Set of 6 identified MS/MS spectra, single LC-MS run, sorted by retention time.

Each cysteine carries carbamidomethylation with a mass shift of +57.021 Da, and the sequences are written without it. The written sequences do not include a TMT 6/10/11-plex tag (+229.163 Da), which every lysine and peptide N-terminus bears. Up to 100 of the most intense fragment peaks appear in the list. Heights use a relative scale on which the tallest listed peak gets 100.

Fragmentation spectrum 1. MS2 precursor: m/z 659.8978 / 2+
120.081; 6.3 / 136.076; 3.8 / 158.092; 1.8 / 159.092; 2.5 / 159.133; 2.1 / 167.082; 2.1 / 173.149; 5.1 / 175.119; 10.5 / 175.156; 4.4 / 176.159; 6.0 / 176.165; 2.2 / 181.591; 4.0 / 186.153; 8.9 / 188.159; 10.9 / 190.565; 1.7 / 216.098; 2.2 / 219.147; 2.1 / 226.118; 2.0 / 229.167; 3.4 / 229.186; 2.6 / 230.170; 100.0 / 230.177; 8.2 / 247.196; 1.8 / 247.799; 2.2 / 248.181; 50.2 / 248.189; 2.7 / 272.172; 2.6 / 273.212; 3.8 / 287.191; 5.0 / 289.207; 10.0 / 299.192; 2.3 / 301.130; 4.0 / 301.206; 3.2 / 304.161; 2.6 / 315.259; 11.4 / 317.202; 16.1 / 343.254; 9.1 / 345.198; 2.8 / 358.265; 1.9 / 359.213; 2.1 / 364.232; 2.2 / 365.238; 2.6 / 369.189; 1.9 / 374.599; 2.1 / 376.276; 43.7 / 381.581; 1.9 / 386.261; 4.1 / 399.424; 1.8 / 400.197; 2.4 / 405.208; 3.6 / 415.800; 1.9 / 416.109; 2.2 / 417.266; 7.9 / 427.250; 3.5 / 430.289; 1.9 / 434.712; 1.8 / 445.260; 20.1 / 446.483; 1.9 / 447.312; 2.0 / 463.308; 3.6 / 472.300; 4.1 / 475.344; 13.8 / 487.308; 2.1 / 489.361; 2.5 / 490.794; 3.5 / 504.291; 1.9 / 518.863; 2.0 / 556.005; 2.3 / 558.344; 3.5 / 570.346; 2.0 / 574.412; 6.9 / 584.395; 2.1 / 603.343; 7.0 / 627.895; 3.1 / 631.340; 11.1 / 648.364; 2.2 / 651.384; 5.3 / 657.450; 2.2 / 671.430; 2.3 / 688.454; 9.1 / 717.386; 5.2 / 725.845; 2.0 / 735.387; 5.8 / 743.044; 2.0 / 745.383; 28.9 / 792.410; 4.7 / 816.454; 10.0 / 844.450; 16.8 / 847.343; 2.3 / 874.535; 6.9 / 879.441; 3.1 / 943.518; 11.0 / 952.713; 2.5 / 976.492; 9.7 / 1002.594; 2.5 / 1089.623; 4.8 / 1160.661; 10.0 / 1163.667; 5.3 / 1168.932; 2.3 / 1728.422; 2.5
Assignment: SQWNVVK
Probability: 0.99
Annotation: 376.276 [y1]; 475.344 [y2]; 574.412 [y3]; 688.454 [y4]; 874.535 [y5]; 1002.594 [y6]; 317.202 [b1]; 445.260 [b2]; 631.340 [b3]; 745.383 [b4]; 844.450 [b5]; 943.518 [b6]; 358.265 [y1-H2O]; 671.430 [y4-NH3]; 427.250 [b2-H2O]; 289.207 [a1]; 417.266 [a2]; 603.343 [a3]; 717.386 [a4]; 816.454 [a5]; 651.384 [p-NH3++]; 400.197 [internal-WNV]; 159.092 [imm W]; 230.170 [cleaved tag]

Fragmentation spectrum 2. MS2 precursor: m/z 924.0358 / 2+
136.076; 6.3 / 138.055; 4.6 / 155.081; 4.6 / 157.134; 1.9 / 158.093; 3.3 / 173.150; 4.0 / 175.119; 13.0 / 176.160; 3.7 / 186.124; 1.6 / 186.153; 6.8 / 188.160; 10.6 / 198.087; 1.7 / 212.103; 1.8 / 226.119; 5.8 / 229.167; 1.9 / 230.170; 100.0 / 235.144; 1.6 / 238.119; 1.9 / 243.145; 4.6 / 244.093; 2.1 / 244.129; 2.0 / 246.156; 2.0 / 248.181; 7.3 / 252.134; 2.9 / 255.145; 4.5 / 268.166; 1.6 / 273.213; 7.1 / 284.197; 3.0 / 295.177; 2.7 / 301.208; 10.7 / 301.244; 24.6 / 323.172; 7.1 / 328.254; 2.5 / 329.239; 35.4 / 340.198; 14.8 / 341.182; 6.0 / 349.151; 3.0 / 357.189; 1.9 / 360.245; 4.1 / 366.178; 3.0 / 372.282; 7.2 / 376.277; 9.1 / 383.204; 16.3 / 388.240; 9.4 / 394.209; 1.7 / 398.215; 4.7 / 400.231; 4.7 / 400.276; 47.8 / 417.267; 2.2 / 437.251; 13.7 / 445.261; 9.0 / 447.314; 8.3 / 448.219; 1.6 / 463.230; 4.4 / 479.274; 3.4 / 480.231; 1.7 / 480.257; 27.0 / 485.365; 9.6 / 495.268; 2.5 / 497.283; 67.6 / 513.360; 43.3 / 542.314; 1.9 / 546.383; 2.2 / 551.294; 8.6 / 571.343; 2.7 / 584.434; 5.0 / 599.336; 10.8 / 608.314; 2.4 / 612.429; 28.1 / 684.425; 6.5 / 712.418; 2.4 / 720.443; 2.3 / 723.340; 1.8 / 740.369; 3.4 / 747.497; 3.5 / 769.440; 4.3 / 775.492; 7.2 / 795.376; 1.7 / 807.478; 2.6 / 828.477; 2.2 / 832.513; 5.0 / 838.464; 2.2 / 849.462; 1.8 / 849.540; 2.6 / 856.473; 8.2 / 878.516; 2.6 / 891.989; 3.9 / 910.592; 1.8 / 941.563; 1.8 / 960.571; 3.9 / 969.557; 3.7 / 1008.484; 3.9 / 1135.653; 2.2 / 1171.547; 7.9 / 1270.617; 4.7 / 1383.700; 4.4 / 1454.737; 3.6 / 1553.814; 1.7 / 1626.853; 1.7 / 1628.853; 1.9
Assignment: ASGPGLGSLASSSVAK
Probability: 0.90
Annotation: 376.277 [y1]; 447.314 [y2]; 546.383 [y3]; 720.443 [y5]; 807.478 [y6]; 878.516 [y7]; 1135.653 [y10]; 301.208 [b1]; 388.240 [b2]; 445.261 [b3]; 542.314 [b4]; 599.336 [b5]; 712.418 [b6]; 769.440 [b7]; 856.473 [b8]; 969.557 [b9]; 838.464 [b8-H2O]; 273.213 [a1]; 360.245 [a2]; 417.267 [a3]; 571.343 [a5]; 684.425 [a6]; 828.477 [a8]; 941.563 [a9]; 230.170 [cleaved tag]
Probable co-eluting peptide: VALVYGQM[Oxidation]NEPPGAR [z=2] - 175.119 [y1]; 246.156 [y2]; 400.231 [y4]; 400.276 [b2]; 497.283 [y5]; 513.360 [b3]; 612.429 [b4]; 740.369 [y7]; 775.492 [b5]; 832.513 [b6]; 960.571 [b7]

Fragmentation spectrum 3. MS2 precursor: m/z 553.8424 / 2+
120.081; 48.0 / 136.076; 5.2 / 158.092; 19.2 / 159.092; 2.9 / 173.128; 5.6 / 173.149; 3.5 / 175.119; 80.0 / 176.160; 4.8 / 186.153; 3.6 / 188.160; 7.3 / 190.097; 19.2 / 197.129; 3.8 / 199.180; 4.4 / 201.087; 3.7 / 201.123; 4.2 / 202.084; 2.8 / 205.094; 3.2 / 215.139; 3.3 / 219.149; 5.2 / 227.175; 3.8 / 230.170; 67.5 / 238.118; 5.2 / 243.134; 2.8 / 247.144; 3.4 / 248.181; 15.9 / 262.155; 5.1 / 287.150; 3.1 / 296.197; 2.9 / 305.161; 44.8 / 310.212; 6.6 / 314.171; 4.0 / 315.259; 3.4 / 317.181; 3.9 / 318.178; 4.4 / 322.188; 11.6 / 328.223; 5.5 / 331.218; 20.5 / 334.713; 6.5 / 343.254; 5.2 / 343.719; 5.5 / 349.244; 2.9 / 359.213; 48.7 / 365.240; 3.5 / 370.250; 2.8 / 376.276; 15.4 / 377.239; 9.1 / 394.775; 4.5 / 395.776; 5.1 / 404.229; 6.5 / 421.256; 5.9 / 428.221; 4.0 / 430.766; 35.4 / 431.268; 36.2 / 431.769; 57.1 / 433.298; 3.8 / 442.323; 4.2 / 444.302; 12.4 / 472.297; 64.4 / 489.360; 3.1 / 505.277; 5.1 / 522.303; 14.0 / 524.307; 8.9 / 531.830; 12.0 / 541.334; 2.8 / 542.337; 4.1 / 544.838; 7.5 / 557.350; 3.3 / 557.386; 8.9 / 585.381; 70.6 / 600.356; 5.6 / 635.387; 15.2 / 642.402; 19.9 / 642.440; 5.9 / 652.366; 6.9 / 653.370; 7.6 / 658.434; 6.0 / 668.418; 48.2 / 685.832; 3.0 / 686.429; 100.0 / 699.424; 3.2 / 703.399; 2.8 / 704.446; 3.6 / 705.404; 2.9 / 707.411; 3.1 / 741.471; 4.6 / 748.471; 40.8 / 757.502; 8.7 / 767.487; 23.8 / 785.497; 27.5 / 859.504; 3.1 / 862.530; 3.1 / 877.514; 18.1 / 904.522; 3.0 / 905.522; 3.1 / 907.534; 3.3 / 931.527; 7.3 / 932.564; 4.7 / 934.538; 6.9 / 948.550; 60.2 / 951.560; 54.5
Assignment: ELITVFR
Probability: 0.99
Annotation: 175.119 [y1]; 322.188 [y2]; 421.256 [y3]; 522.303 [y4]; 635.387 [y5]; 748.471 [y6]; 359.213 [b1]; 472.297 [b2]; 585.381 [b3]; 686.429 [b4]; 785.497 [b5]; 932.564 [b6]; 158.092 [y1-NH3]; 305.161 [y2-NH3]; 404.229 [y3-NH3]; 505.277 [y4-NH3]; 668.418 [b4-H2O]; 767.487 [b5-H2O]; 331.218 [a1]; 444.302 [a2]; 557.386 [a3]; 658.434 [a4]; 757.502 [a5]; 544.838 [p-H2O++]; 173.128 [internal-TV-CO]; 197.129 [internal-IT-H2O]; 199.180 [internal-LI-CO]; 201.123 [internal-TV]; 215.139 [internal-IT]; 219.149 [internal-VF-CO]; 227.175 [internal-LI]; 247.144 [internal-VF]; 310.212 [internal-LIT-H2O]; 328.223 [internal-LIT]; 120.081 [imm F]; 230.170 [cleaved tag]

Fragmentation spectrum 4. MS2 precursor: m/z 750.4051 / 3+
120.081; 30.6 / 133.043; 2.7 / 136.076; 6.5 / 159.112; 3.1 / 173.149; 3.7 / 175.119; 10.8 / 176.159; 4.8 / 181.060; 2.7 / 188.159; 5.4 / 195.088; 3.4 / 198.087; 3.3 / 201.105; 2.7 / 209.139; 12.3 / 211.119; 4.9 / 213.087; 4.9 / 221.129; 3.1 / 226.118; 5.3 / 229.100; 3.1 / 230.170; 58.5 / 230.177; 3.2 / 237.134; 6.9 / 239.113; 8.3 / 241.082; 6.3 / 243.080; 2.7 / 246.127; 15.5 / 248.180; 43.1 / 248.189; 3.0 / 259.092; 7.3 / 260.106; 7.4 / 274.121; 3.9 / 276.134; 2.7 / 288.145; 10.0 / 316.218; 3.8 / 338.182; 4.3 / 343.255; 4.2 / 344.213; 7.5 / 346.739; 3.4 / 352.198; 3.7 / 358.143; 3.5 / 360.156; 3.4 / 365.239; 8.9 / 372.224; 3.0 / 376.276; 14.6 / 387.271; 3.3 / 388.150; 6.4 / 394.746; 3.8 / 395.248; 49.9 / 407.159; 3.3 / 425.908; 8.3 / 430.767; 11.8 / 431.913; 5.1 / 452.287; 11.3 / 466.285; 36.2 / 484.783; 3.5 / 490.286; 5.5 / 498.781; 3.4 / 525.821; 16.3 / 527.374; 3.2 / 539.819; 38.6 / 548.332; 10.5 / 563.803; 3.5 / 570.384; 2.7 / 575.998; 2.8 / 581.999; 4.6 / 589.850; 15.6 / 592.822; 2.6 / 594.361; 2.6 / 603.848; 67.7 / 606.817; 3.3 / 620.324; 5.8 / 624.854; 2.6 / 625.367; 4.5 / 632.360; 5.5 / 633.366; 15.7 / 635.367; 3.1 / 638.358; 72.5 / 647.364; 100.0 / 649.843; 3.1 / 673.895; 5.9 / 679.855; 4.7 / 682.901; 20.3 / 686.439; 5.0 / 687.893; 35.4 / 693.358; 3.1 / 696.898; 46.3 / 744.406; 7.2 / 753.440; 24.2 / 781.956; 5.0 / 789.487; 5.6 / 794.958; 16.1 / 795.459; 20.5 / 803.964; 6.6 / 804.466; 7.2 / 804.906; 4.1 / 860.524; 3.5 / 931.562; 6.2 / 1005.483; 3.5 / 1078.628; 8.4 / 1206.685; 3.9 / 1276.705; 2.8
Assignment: SKDAAFQSVLTHVCLD
Probability: 0.99
Annotation: 407.159 [y3]; 789.487 [b3]; 395.248 [b3++]; 860.524 [b4]; 430.767 [b4++]; 931.562 [b5]; 466.285 [b5++]; 1078.628 [b6]; 539.819 [b6++]; 1206.685 [b7]; 603.848 [b7++]; 647.364 [b8++]; 696.898 [b9++]; 753.440 [b10++]; 803.964 [b11++]; 1276.705 [b8-NH3]; 638.358 [b8-H2O++]; 687.893 [b9-H2O++]; 794.958 [b11-H2O++]; 744.406 [p-H2O+++]; 209.139 [internal-HV-CO]; 211.119 [internal-TH-CO]; 237.134 [internal-HV]; 239.113 [internal-TH]; 246.127 [internal-CL-CO]; 260.106 [internal-VC]; 274.121 [internal-CL]; 276.134 [internal-FQ]; 338.182 [internal-THV]; 352.198 [internal-LTH]; 120.081 [imm F]; 133.043 [imm C(cam)]; 230.170 [cleaved tag]; 795.459 [b11-H2O++ 13C]; 804.466 [b11++ 13C]

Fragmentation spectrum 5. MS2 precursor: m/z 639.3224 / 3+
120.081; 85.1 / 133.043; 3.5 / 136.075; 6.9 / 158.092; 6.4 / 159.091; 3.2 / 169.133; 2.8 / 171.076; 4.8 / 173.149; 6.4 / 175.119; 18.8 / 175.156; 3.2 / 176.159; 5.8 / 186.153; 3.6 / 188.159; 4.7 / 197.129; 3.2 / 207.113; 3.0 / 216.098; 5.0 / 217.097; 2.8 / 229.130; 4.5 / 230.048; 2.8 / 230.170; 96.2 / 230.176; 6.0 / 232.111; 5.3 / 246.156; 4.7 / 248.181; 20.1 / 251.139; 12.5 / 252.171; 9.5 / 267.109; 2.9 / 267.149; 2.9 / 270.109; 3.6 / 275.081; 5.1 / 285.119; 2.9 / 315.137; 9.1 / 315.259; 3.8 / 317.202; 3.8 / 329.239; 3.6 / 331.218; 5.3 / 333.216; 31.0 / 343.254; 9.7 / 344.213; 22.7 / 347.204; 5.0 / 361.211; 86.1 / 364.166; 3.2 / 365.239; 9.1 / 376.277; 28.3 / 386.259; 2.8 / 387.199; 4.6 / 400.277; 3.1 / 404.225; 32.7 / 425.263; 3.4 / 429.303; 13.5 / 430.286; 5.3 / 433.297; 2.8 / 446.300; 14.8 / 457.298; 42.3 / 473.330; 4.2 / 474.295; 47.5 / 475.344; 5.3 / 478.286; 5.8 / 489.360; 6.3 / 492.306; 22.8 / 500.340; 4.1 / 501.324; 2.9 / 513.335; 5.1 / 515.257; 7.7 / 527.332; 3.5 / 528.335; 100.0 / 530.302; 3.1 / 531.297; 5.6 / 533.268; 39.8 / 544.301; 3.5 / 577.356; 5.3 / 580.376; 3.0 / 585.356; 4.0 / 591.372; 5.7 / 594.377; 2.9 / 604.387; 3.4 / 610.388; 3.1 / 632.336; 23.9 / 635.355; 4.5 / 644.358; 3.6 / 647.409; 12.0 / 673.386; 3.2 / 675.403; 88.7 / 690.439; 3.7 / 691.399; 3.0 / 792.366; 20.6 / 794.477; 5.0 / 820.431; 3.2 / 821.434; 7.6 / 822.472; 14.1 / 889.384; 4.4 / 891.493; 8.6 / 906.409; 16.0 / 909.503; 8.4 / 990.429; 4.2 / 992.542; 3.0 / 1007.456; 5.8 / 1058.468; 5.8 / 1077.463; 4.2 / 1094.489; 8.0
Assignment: NIAFFSTNCVEGTAR
Probability: 0.99
Annotation: 175.119 [y1]; 246.156 [y2]; 347.204 [y3]; 404.225 [y4]; 533.268 [y5]; 632.336 [y6]; 792.366 [y7]; 906.409 [y8]; 1007.456 [y9]; 1094.489 [y10]; 344.213 [b1]; 457.298 [b2]; 528.335 [b3]; 675.403 [b4]; 822.472 [b5]; 909.503 [b6]; 158.092 [y1-NH3]; 229.130 [y2-NH3]; 387.199 [y4-NH3]; 515.257 [y5-H2O]; 889.384 [y8-NH3]; 990.429 [y9-NH3]; 1077.463 [y10-NH3]; 891.493 [b6-H2O]; 992.542 [b7-H2O]; 429.303 [a2]; 500.340 [a3]; 647.409 [a4]; 794.477 [a5]; 216.098 [internal-TN]; 275.081 [internal-NC]; 120.081 [imm F]; 133.043 [imm C(cam)]; 230.170 [cleaved tag]

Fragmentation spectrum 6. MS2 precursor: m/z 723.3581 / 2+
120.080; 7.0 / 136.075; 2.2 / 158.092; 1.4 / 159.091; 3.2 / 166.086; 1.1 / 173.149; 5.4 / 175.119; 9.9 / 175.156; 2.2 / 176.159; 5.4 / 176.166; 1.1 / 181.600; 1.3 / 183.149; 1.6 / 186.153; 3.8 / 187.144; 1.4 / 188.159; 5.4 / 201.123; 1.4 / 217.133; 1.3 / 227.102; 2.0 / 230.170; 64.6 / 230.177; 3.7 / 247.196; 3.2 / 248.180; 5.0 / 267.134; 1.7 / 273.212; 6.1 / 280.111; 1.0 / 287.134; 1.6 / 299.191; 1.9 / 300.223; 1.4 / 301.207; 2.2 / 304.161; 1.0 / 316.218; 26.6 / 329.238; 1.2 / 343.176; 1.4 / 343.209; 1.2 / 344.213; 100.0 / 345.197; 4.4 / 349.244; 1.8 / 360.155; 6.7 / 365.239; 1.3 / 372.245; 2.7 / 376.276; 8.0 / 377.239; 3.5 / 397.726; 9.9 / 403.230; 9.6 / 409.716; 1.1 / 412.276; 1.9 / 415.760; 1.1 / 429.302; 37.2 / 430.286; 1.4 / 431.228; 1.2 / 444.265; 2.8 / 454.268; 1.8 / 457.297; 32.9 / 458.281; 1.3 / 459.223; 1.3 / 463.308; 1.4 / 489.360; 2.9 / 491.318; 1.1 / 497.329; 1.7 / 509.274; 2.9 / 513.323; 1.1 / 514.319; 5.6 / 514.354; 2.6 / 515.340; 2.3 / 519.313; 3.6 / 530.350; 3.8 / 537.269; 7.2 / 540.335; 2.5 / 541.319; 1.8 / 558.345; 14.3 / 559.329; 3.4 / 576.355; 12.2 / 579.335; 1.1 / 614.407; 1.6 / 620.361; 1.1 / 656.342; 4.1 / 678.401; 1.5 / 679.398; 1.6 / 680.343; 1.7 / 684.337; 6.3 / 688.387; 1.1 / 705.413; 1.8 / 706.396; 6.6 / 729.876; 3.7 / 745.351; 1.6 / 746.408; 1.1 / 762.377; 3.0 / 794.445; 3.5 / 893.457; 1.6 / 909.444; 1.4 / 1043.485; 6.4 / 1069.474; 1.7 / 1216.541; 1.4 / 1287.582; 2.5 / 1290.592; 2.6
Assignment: FCFPFDVER
Probability: 0.90
Annotation: 175.119 [y1]; 304.161 [y2]; 403.230 [y3]; 762.377 [y6]; 909.444 [y7]; 1069.474 [y8]; 377.239 [b1]; 537.269 [b2]; 684.337 [b3]; 1043.485 [b6]; 158.092 [y1-NH3]; 287.134 [y2-NH3]; 745.351 [y6-NH3]; 349.244 [a1]; 509.274 [a2]; 656.342 [a3]; 120.080 [imm F]; 230.170 [cleaved tag]

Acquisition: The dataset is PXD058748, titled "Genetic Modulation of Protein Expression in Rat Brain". Origin (species): Rattus norvegicus. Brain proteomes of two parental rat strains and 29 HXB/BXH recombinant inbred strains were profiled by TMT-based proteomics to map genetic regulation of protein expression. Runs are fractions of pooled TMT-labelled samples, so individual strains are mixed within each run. The sample: material: whole brain. Protease for the digest: trypsin. The instrument was Orbitrap Fusion, and the fragmentation method was HCD.